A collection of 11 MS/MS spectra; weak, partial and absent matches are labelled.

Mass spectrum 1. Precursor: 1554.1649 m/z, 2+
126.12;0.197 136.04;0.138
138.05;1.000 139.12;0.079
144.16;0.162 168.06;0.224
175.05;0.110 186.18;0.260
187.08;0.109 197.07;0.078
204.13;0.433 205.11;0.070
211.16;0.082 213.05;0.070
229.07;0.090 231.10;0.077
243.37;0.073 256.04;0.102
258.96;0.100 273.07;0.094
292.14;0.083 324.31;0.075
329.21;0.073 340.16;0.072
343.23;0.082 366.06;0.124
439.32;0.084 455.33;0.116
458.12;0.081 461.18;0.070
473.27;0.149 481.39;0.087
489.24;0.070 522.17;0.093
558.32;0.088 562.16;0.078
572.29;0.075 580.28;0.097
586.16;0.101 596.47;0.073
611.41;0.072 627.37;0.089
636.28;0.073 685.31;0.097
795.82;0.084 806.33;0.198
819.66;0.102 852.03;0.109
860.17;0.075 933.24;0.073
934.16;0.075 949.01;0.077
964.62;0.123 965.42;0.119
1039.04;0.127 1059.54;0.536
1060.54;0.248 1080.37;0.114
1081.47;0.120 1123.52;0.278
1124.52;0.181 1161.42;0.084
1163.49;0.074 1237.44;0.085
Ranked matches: no confident match

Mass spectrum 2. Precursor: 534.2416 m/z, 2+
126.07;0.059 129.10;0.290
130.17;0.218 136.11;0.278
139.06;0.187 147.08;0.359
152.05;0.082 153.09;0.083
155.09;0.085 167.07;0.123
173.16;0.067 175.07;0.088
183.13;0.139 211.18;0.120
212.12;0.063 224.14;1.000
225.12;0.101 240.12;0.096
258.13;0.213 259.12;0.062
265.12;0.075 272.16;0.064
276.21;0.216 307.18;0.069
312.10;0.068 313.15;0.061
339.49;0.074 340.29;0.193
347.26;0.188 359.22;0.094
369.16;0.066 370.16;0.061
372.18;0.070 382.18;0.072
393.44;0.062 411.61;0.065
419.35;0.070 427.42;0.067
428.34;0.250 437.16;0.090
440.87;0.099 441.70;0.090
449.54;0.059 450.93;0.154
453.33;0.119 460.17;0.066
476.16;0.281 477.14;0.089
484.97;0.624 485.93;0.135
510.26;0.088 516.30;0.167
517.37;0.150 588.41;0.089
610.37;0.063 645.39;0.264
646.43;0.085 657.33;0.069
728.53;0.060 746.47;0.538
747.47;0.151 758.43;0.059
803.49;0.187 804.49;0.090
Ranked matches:
1. S(+79.97)PGTGAGLAEK	90%
Elemental formula: C41H71N12O19P
Order taken from the database: G7-L8
Assignments:
m/z 129.10: y1-H2O+
m/z 147.08: y1+
m/z 167.07: b2-H3PO4+
m/z 224.14: b3-H3PO4+
m/z 265.12: b2+
m/z 276.21: y2+
m/z 347.26: y3+
m/z 382.18: b5-H3PO4+
m/z 450.93: y10++
m/z 453.33: b6-H3PO4+
m/z 484.97: p-H3PO4++
m/z 510.26: b7-H3PO4+
m/z 517.37: y5+
m/z 588.41: y6+
m/z 645.39: y7+
m/z 646.43: y7+ isotope
m/z 728.53: y8-H2O+
m/z 746.47: y8+
m/z 747.47: y8+ isotope
m/z 803.49: y9+
m/z 804.49: y9+ isotope

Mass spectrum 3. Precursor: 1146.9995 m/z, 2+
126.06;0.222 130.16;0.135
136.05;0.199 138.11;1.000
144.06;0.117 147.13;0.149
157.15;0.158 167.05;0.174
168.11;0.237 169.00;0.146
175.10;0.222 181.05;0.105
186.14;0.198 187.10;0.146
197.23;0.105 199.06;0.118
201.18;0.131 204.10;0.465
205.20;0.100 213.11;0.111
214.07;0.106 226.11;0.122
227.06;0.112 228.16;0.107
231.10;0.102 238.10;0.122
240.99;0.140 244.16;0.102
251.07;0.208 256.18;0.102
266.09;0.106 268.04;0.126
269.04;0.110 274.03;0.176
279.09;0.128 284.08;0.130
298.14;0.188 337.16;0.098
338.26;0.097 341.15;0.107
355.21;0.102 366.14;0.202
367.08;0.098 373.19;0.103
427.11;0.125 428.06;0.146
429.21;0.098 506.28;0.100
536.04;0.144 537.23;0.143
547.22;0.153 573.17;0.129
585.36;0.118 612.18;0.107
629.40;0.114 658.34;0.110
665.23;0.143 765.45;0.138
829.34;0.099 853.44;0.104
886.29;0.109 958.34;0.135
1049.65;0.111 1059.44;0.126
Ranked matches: unidentified

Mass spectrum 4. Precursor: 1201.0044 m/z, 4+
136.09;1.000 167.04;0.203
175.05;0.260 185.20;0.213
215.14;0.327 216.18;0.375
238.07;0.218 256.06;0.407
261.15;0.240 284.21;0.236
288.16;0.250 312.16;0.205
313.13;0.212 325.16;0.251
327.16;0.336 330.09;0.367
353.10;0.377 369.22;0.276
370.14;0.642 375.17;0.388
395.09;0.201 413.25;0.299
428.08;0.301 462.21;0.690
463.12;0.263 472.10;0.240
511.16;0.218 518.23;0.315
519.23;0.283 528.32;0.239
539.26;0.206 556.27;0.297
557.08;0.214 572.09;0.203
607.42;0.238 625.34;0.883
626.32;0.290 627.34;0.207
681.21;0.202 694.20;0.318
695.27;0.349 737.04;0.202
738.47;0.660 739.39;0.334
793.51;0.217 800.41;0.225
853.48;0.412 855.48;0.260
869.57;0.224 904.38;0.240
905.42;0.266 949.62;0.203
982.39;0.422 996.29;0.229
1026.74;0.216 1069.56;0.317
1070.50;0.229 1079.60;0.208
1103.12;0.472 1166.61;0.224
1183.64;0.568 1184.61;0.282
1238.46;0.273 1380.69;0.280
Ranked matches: no peptide assigned

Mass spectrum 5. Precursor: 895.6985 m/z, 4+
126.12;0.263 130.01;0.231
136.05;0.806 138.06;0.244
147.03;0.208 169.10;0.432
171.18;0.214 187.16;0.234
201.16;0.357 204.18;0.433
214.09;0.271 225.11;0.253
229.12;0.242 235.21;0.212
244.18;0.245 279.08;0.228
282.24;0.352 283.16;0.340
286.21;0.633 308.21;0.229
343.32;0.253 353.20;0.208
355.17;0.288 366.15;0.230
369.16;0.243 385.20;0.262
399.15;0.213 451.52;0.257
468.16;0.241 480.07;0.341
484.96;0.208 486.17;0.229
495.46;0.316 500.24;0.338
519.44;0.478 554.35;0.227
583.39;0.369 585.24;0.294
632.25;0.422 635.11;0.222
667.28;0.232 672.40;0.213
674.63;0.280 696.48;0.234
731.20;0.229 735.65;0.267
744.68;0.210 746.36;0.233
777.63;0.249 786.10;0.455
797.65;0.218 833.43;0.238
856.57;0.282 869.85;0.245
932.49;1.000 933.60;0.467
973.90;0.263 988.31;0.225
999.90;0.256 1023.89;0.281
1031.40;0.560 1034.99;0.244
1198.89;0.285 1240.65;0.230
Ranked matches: no confident match

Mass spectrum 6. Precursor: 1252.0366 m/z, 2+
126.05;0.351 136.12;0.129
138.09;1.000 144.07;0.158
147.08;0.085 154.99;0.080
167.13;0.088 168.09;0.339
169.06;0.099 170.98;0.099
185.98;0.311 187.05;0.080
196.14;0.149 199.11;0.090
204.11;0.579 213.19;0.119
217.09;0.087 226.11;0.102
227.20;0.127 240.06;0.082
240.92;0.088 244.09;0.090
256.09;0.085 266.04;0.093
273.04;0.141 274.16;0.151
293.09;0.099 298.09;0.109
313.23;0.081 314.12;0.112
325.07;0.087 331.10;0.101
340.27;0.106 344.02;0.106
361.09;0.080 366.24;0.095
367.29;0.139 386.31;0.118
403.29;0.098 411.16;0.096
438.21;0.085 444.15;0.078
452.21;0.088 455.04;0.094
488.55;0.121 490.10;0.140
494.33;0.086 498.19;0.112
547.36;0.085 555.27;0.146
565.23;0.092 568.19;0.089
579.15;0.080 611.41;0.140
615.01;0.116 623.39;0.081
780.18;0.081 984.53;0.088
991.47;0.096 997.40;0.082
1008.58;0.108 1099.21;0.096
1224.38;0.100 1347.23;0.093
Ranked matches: no peptide assigned

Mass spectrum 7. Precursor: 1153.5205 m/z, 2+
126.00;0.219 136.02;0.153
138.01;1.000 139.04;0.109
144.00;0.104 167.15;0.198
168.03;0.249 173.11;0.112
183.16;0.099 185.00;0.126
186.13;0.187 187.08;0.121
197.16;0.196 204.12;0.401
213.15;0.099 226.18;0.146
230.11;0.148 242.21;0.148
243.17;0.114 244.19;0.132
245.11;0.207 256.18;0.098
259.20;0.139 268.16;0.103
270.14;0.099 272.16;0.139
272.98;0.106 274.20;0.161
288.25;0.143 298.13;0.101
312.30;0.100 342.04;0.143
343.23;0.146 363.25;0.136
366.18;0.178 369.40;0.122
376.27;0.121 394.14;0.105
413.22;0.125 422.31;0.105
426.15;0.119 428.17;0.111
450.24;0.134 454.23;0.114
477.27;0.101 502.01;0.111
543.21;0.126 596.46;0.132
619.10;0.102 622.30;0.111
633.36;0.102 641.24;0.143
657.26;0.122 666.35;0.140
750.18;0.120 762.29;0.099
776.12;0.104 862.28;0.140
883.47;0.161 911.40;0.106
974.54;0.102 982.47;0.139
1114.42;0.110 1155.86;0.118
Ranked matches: no reliable match

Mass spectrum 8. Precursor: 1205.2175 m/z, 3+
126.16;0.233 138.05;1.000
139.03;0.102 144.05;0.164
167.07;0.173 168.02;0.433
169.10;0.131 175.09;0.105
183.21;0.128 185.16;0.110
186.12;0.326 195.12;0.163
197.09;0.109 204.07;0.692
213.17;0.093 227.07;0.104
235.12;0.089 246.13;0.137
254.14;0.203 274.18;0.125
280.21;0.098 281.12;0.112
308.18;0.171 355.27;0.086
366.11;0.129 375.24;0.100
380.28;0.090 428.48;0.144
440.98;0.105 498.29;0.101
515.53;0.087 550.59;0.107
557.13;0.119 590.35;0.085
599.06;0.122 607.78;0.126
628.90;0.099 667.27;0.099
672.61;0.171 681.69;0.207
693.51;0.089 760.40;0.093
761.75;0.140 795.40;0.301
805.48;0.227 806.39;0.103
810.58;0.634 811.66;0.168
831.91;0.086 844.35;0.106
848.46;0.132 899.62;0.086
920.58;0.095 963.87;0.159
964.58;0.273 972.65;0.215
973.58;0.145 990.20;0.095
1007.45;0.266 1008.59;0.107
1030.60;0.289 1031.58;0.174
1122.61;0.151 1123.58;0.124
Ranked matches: unassigned

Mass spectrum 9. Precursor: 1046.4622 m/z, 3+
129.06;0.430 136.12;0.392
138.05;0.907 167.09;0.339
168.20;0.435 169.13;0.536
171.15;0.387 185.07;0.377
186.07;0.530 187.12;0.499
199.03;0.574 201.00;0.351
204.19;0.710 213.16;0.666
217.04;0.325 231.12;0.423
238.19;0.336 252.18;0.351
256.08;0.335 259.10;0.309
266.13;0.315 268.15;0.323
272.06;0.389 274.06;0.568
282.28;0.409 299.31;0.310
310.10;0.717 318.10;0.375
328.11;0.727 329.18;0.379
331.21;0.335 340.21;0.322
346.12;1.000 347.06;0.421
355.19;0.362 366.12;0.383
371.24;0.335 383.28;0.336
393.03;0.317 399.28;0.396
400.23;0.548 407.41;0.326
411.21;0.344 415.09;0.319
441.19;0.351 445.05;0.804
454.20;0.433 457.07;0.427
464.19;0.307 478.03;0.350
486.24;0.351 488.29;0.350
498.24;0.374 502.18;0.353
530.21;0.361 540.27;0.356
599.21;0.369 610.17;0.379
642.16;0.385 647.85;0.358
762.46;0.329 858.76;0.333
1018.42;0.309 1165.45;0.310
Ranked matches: none found

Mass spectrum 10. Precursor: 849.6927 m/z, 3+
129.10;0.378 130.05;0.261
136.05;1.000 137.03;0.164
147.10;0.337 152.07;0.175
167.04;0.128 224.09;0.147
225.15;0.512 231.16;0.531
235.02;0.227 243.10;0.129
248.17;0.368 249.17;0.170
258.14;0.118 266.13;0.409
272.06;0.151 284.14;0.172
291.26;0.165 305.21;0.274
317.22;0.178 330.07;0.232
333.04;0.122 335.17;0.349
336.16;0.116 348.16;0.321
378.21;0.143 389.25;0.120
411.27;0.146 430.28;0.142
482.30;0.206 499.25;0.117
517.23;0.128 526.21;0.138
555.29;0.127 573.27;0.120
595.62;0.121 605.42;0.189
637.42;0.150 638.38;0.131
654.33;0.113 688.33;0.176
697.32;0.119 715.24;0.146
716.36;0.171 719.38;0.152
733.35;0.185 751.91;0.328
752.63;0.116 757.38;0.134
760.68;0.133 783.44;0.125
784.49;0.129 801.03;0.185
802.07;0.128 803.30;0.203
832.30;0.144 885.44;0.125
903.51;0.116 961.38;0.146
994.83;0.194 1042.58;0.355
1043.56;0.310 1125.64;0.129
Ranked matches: no reliable match

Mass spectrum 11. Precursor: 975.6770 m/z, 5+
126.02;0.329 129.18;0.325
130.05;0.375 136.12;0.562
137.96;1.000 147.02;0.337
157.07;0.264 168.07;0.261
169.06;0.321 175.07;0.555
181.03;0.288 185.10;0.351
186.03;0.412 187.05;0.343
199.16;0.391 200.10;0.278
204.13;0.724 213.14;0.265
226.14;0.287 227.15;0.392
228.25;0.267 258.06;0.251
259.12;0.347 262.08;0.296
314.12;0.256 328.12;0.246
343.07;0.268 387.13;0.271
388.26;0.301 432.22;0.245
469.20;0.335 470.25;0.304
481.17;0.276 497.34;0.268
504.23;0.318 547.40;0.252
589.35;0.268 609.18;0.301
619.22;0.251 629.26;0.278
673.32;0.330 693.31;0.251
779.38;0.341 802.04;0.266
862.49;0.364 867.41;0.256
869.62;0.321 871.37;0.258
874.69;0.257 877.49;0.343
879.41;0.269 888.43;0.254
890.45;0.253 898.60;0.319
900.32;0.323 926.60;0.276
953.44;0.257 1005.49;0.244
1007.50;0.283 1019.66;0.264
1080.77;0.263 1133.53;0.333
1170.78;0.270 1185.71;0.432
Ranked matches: no peptide assigned

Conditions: Taxon: Mus musculus. The mass spectrometer used for acquisition was Orbitrap Fusion Lumos. Fragments were measured at unit resolution, so match them within 0.5 m/z.